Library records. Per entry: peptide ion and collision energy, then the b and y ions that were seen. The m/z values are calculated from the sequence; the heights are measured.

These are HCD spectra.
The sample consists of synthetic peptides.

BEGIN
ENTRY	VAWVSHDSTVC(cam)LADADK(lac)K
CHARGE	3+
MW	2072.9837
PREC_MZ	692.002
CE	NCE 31
peak_mz | intensity | annotation
:--- | :--- | :---
147.113 | 9.2 | y1
171.113 | 28.1 | b2
347.229 | 72.3 | y2
357.192 | 13.5 | b3
360.182 | 1.1 | y6^2
416.724 | 4.3 | y7^2
441.709 | 2.6 | b8^2
456.261 | 2.5 | b4
462.256 | 14.2 | y3
492.233 | 4.1 | b9^2
533.293 | 40.3 | y4
541.767 | 2.2 | b10^2
621.782 | 0.4 | b11^2
648.320 | 64.7 | y5
680.352 | 4.1 | b6
719.357 | 100.0 | y6
832.441 | 50.9 | y7
882.410 | 6.9 | b8
983.458 | 29.0 | b9
992.472 | 0.5 | y8
1082.526 | 17.5 | b10
1242.557 | 1.4 | b11
1394.647 | 0.1 | y12
END

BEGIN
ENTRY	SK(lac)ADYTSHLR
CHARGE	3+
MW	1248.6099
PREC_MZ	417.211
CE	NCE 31
peak_mz | intensity | annotation
:--- | :--- | :---
175.119 | 76.1 | y1
180.100 | 1.8 | b3^2
213.135 | 10.4 | y3^2
237.613 | 0.4 | b4^2
256.651 | 14.1 | y4^2
288.155 | 41.8 | b2
288.203 | 21.9 | y2
307.174 | 14.7 | y5^2
359.193 | 16.2 | b3
388.706 | 49.1 | y6^2
425.262 | 30.4 | y3
446.220 | 40.7 | y7^2
474.219 | 9.4 | b4
481.738 | 64.0 | y8^2
512.294 | 100.0 | y4
581.796 | 8.2 | y9^2
613.342 | 80.5 | y5
637.283 | 1.5 | b5
776.405 | 33.3 | y6
891.432 | 21.6 | y7
962.469 | 4.6 | y8
END

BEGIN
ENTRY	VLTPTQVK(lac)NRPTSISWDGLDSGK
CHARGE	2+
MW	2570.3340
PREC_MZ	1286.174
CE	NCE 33
peak_mz | intensity | annotation
:--- | :--- | :---
147.113 | 12.6 | y1
204.134 | 19.3 | y2
213.160 | 49.0 | b2
291.166 | 82.0 | y3
314.207 | 16.0 | b3
406.193 | 44.5 | y4
519.277 | 7.4 | y5
576.299 | 100.0 | y6
691.326 | 30.0 | y7
877.405 | 22.2 | y8
964.437 | 35.4 | y9
1077.521 | 7.8 | y10
1129.574 | 75.3 | y20^2
1180.098 | 34.3 | y21^2
1209.695 | 10.8 | b10
1362.654 | 14.3 | y13
1607.911 | 14.5 | b14
1632.798 | 16.0 | y15
1832.914 | 12.1 | y16
1996.050 | 16.9 | b17
END

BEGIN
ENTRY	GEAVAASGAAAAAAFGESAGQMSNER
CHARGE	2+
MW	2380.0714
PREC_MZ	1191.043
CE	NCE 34
peak_mz | intensity | annotation
:--- | :--- | :---
175.119 | 39.7 | y1
187.071 | 37.9 | b2
258.108 | 77.2 | b3
428.214 | 19.7 | b5
505.237 | 26.7 | y4
636.277 | 32.4 | y5
821.357 | 47.5 | y7
892.394 | 23.3 | y8
979.426 | 51.1 | y9
1165.490 | 100.0 | y11
1312.559 | 92.3 | y12
1383.596 | 94.6 | y13
1454.633 | 96.6 | y14
1525.670 | 87.8 | y15
1596.707 | 87.8 | y16
1667.744 | 51.8 | y17
1795.803 | 50.8 | y19
1882.835 | 29.4 | y20
END

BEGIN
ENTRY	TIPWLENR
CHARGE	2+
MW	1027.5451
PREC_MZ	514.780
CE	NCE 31
peak_mz | intensity | annotation
:--- | :--- | :---
175.119 | 12.9 | y1
215.139 | 15.8 | b2
289.162 | 15.9 | y2
312.192 | 0.2 | b3
359.188 | 3.0 | y5^2
407.714 | 100.0 | y6^2
418.204 | 12.8 | y3
498.271 | 2.8 | b4
531.289 | 59.9 | y4
717.368 | 46.8 | y5
814.421 | 94.5 | y6
END

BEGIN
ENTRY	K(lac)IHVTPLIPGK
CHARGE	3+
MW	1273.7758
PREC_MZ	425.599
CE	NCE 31
peak_mz | intensity | annotation
:--- | :--- | :---
147.113 | 17.8 | y1
151.097 | 9.8 | y3^2
204.134 | 24.7 | y2
207.639 | 0.5 | y4^2
226.137 | 2.4 | b3^2
275.671 | 2.7 | b4^2
301.187 | 100.0 | y3
312.708 | 21.2 | y6^2
314.207 | 2.2 | b2
326.195 | 17.4 | b5^2
363.231 | 1.1 | y7^2
374.721 | 11.9 | b6^2
414.271 | 21.6 | y4
431.263 | 0.2 | b7^2
451.266 | 29.2 | b3
481.295 | 0.4 | y9^2
487.805 | 0.3 | b8^2
527.355 | 4.4 | y5
536.332 | 0.2 | b9^2
537.837 | 0.2 | y10^2
550.335 | 12.6 | b4
624.408 | 14.7 | y6
651.382 | 22.7 | b5
725.456 | 1.2 | y7
748.435 | 0.7 | b6
824.524 | 0.6 | y8
861.519 | 17.3 | b7
974.603 | 0.9 | b8
END

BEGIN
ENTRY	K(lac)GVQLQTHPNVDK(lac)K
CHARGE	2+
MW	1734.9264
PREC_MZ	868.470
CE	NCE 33
peak_mz | intensity | annotation
:--- | :--- | :---
147.113 | 10.0 | y1
258.145 | 38.9 | b2
347.229 | 68.2 | y2
357.213 | 65.9 | b3
462.256 | 18.8 | y3
485.272 | 25.1 | b4
561.324 | 6.6 | y4
598.356 | 11.9 | b5
675.367 | 7.2 | y5
690.367 | 3.2 | y11^2
695.360 | 2.0 | b12^2
726.414 | 3.8 | b6
739.902 | 4.9 | y12^2
768.412 | 4.3 | y13^2
772.420 | 100.0 | y6
827.462 | 5.3 | b7
909.479 | 17.7 | y7
964.521 | 26.0 | b8
1010.527 | 26.2 | y8
1138.585 | 18.7 | y9
1175.617 | 6.4 | b10
1251.669 | 35.7 | y10
1274.685 | 4.9 | b11
1379.728 | 12.0 | y11
1389.712 | 23.6 | b12
1535.818 | 7.1 | y13
1589.828 | 3.1 | b13
END

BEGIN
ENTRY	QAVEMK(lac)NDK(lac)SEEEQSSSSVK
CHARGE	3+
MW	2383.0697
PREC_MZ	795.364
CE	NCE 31
peak_mz | intensity | annotation
:--- | :--- | :---
147.113 | 58.4 | y1
200.103 | 23.8 | b2
246.181 | 16.1 | y2
299.171 | 34.9 | b3
333.213 | 20.9 | y3
420.245 | 50.6 | y4
428.214 | 30.8 | b4
507.277 | 48.2 | y5
555.251 | 3.0 | y10^2
559.254 | 58.4 | b5
594.309 | 100.0 | y6
638.298 | 3.8 | b10^2
698.826 | 3.4 | y12^2
722.368 | 62.8 | y7
759.371 | 51.3 | b6
767.341 | 2.8 | b12^2
813.360 | 4.8 | y14^2
851.411 | 67.0 | y8
873.413 | 7.7 | b7
895.891 | 0.5 | b14^2
939.407 | 0.8 | b15^2
980.453 | 74.1 | y9
988.440 | 34.5 | b8
1092.994 | 2.5 | y18^2
1109.496 | 54.3 | y10
1188.557 | 9.4 | b9
1196.528 | 97.9 | y11
1275.589 | 5.4 | b10
1396.644 | 6.6 | y12
1404.631 | 1.5 | b11
1511.671 | 1.7 | y13
1533.674 | 0.5 | b12
1625.714 | 5.1 | y14
1790.775 | 0.4 | b14
END

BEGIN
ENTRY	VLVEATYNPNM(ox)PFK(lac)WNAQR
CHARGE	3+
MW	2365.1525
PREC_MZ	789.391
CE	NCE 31
peak_mz | intensity | annotation
:--- | :--- | :---
175.119 | 39.4 | y1
213.160 | 91.9 | b2
303.178 | 10.5 | y2
312.228 | 16.4 | b3
337.672 | 1.8 | y5^2
441.271 | 8.3 | b4
488.258 | 35.9 | y4
511.264 | 1.4 | y7^2
512.308 | 2.6 | b5
559.791 | 34.0 | y8^2
633.308 | 24.0 | y9^2
674.337 | 43.6 | y5
690.330 | 10.3 | y10^2
738.856 | 17.6 | y11^2
776.419 | 3.1 | b7
795.878 | 4.7 | y12^2
874.453 | 23.5 | y6
890.462 | 9.8 | b8
963.452 | 3.2 | y15^2
1021.521 | 7.3 | y7
1027.973 | 2.1 | y16^2
1077.507 | 4.8 | y17^2
1096.528 | 1.6 | b18^2
1118.574 | 100.0 | y8
1134.049 | 2.3 | y18^2
1248.593 | 2.7 | b11
1265.609 | 8.4 | y9
1476.705 | 6.4 | y11
1590.748 | 0.8 | y12
1753.812 | 0.5 | y13
END

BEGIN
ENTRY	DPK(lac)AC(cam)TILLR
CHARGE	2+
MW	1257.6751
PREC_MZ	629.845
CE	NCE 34
peak_mz | intensity | annotation
:--- | :--- | :---
175.119 | 43.2 | y1
213.087 | 11.8 | b2
288.203 | 16.6 | y2
401.287 | 23.0 | y3
413.203 | 100.0 | b3
484.240 | 18.5 | b4
514.371 | 15.6 | y4
615.419 | 37.9 | y5
END

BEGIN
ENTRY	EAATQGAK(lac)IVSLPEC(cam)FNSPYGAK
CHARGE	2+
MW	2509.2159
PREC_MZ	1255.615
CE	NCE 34
peak_mz | intensity | annotation
:--- | :--- | :---
147.113 | 8.2 | y1
201.087 | 12.5 | b2
218.150 | 5.0 | y2
272.124 | 10.2 | b3
275.171 | 19.6 | y3
438.235 | 11.4 | y4
501.230 | 13.4 | b5
535.287 | 100.0 | y5
558.252 | 6.2 | b6
622.320 | 41.0 | y6
629.289 | 11.3 | b7
736.362 | 25.0 | y7
829.405 | 23.4 | b8
883.431 | 19.3 | y8
942.489 | 15.0 | b9
1627.800 | 12.6 | b15
END

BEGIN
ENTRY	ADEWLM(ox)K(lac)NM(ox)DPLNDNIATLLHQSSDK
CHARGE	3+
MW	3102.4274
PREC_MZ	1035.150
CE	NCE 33
peak_mz | intensity | annotation
:--- | :--- | :---
147.113 | 16.5 | y1
187.071 | 58.4 | b2
262.140 | 7.8 | y2
316.114 | 59.9 | b3
349.172 | 8.6 | y3
407.706 | 7.2 | y7^2
436.204 | 31.7 | y4
502.193 | 37.0 | b4
550.291 | 8.0 | y10^2
564.262 | 38.0 | y5
615.277 | 20.7 | b5
701.321 | 100.0 | y6
762.313 | 8.4 | b6
778.389 | 8.2 | y14^2
814.405 | 59.9 | y7
883.458 | 9.5 | y16^2
927.489 | 32.8 | y8
1028.537 | 47.5 | y9
1099.574 | 85.1 | y10
1212.658 | 12.9 | y11
1326.701 | 12.2 | y12
1441.728 | 12.5 | y13
1555.771 | 13.8 | y14
1765.908 | 13.6 | y16
END

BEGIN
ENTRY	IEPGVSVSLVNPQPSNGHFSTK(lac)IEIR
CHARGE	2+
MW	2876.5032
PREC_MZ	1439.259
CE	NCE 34
peak_mz | intensity | annotation
:--- | :--- | :---
175.119 | 69.5 | y1
243.134 | 25.5 | b2
288.203 | 58.3 | y2
417.246 | 43.3 | y3
682.377 | 25.7 | b7
730.446 | 36.2 | y5
1065.594 | 28.6 | y8
1259.674 | 33.7 | y10
1557.802 | 74.5 | y13
1782.913 | 100.0 | y15
END

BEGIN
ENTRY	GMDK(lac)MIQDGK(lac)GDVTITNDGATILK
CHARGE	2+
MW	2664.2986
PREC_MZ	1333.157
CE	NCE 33
peak_mz | intensity | annotation
:--- | :--- | :---
147.113 | 26.5 | y1
260.197 | 28.6 | y2
474.329 | 32.9 | y4
504.212 | 72.7 | b4
602.387 | 100.0 | y6
635.253 | 56.6 | b5
748.337 | 41.2 | b6
932.505 | 73.5 | y9
1045.589 | 25.5 | y10
1146.636 | 34.7 | y11
1417.753 | 27.6 | y14
END